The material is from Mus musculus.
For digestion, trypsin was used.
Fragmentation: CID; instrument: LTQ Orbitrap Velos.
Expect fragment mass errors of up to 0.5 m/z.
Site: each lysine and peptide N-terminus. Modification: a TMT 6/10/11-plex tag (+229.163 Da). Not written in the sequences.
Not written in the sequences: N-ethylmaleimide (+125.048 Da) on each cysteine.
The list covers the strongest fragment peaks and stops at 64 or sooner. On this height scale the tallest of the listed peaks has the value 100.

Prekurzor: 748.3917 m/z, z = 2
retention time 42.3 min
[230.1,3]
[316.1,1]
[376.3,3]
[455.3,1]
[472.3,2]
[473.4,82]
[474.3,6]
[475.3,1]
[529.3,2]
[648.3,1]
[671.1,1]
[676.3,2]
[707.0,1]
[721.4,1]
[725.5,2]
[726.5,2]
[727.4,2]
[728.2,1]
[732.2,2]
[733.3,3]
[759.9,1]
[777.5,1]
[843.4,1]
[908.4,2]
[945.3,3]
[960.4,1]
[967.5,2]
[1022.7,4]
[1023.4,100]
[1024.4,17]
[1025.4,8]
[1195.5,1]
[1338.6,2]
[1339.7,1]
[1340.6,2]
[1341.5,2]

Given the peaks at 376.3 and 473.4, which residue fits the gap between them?
The residue mass of proline (P) is 97.1, which matches the gap of 97.1.

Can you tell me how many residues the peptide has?
Residue count: 8.

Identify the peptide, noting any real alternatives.
ACFTMDPK
Chance of being right: 99%

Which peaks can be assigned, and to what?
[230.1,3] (n/a)
[316.1,1] (n/a)
[376.3,3] (y1)
[455.3,1] (n/a)
[472.3,2] (n/a)
[473.4,82] (y2)
[474.3,6] (y2 M+1)
[475.3,1] (n/a)
[529.3,2] (b2)
[648.3,1] (n/a)
[671.1,1] (n/a)
[676.3,2] (b3)
[707.0,1] (n/a)
[721.4,1] (n/a)
[725.5,2] (n/a)
[726.5,2] (n/a)
[727.4,2] (n/a)
[728.2,1] (n/a)
[732.2,2] (n/a)
[733.3,3] (n/a)
[759.9,1] (n/a)
[777.5,1] (n/a)
[843.4,1] (n/a)
[908.4,2] (b5)
[945.3,3] (n/a)
[960.4,1] (n/a)
[967.5,2] (n/a)
[1022.7,4] (n/a)
[1023.4,100] (b6)
[1024.4,17] (b6 M+1)
[1025.4,8] (n/a)
[1195.5,1] (n/a)
[1338.6,2] (n/a)
[1339.7,1] (n/a)
[1340.6,2] (n/a)
[1341.5,2] (n/a)